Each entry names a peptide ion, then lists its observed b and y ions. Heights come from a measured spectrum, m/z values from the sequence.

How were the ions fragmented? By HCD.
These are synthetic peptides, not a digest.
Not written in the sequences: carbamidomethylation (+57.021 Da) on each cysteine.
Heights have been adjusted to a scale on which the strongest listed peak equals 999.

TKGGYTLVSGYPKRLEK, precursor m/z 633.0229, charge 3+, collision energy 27
-----
147.113  10 y1
230.150  180 b2
385.748  50 y6^2
539.306  30 y9^2
588.840  30 y10^2
608.304  10 b6
645.382  30 y11^2
695.906  50 y12^2
721.388  30 b7
770.488  80 y6
777.438  20 y13^2
805.949  70 y14^2
820.456  10 b8
834.459  999 y15^2
898.507  10 y16^2
964.510  10 b10
990.573  30 y8
1077.605  60 y9
1176.674  20 y10
-----

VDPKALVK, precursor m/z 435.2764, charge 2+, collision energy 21
-----
147.113  60 y1
215.103  170 b2
328.229  999 y6^2
385.742  70 y7^2
430.302  20 y4
655.450  330 y6
723.440  30 b7
770.477  40 y7
-----

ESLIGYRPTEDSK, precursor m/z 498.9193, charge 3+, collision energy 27
-----
147.113  20 y1
217.082  20 b2
234.145  170 y2
330.166  10 b3
349.172  10 y3
416.712  20 y7^2
498.243  80 y8^2
526.754  999 y9^2
583.296  310 y10^2
639.838  90 y11^2
676.315  30 y6
683.354  40 y12^2
-----

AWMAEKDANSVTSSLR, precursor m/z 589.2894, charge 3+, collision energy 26
-----
175.119  30 y1
258.124  569 b2
282.161  40 y5^2
375.235  40 y3
389.164  70 b3
460.201  10 b4
462.267  150 y4
552.743  40 b10^2
563.315  729 y5
589.312  500 y11^2
653.833  100 y12^2
662.383  120 y6
689.352  400 y13^2
749.415  90 y7
754.872  999 y14^2
863.458  30 y8
903.403  40 b8
934.495  40 y9
1017.446  30 b9
1049.522  80 y10
1104.478  50 b10
-----

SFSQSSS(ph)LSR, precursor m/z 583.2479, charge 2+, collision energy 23
-----
175.119  140 y1
235.108  559 b2
262.151  140 y2
322.140  150 b3
422.682  100 y7^2
450.198  80 b4
466.198  599 y8^2
537.230  80 b5
539.732  80 y9^2
542.233  100 y4
629.265  160 y5
716.297  709 y6
844.356  70 y7
931.388  999 y8
-----

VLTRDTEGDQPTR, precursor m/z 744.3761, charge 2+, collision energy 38
-----
175.119  310 y1
213.160  120 b2
276.167  30 y2
314.207  30 b3
373.219  170 y3
470.309  60 b4
501.278  769 y4
585.336  110 b5
638.300  30 y11^2
673.326  200 y6
802.369  70 y7
815.426  100 b7
872.447  50 b8
903.417  180 y8
987.474  999 b9
1018.444  200 y9
1115.533  210 b10
1313.633  30 b12
-----

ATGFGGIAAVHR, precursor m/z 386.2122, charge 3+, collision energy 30
-----
156.593  20 y2^2
173.092  230 b2
175.119  220 y1
206.127  30 y3^2
241.645  60 y4^2
277.164  140 y5^2
312.178  250 y2
333.706  30 y6^2
362.217  60 y7^2
390.727  220 y8^2
411.246  300 y3
464.262  60 y9^2
482.283  539 y4
492.772  50 y10^2
553.320  999 y5
666.405  100 y6
723.426  190 y7
780.448  589 y8
927.516  30 y9
-----

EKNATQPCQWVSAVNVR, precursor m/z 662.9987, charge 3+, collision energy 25
-----
175.119  20 y1
258.145  20 b2
274.187  10 y2
372.188  10 b3
372.722  20 y7^2
388.230  50 y3
443.225  20 b4
465.211  20 b8^2
465.761  20 y8^2
487.299  110 y4
529.240  40 b9^2
544.273  20 b5
558.336  160 y5
609.806  10 y10^2
622.280  130 b10^2
645.368  999 y6
658.332  490 y11^2
671.814  70 b11^2
672.331  200 b6
715.330  20 b12^2
722.362  20 y12^2
744.436  380 y7
929.415  50 b8
930.516  160 y8
1057.473  60 b9
1058.574  50 y9
1243.552  20 b10
1315.658  20 y11
-----

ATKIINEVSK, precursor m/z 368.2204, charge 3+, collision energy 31
-----
147.113  370 y1
173.092  180 b2
234.145  999 y2
301.187  180 b3
333.213  430 y3
414.271  509 b4
462.256  270 y4
465.785  160 y8^2
516.308  90 y9^2
527.355  110 b5
576.299  380 y5
689.383  470 y6
802.467  529 y7
-----

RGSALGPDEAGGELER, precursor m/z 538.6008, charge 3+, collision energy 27
-----
175.119  50 y1
271.656  20 b6^2
302.158  10 y5^2
304.162  50 y2
320.182  30 b7^2
330.669  30 y6^2
366.188  60 y7^2
372.199  90 b4
377.696  70 b8^2
417.246  120 y3
442.217  290 b9^2
477.736  70 b10^2
485.283  450 b5
506.246  30 b11^2
534.757  10 b12^2
536.749  160 y10^2
542.305  619 b6
546.288  60 y4
565.260  50 y11^2
603.310  240 y5
660.331  999 y6
731.368  310 y7
754.384  240 b8
860.411  70 y8
883.427  260 b9
954.464  30 b10
975.438  60 y9
-----

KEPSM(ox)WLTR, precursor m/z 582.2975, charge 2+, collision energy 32
-----
175.119  89 y1
258.145  144 b2
276.167  78 y2
389.251  67 y3
405.202  11 y6^2
444.718  22 b7^2
453.729  644 y7^2
575.330  133 y4
722.365  67 y5
809.397  155 y6
888.428  33 b7
906.450  999 y7
1035.493  155 y8
-----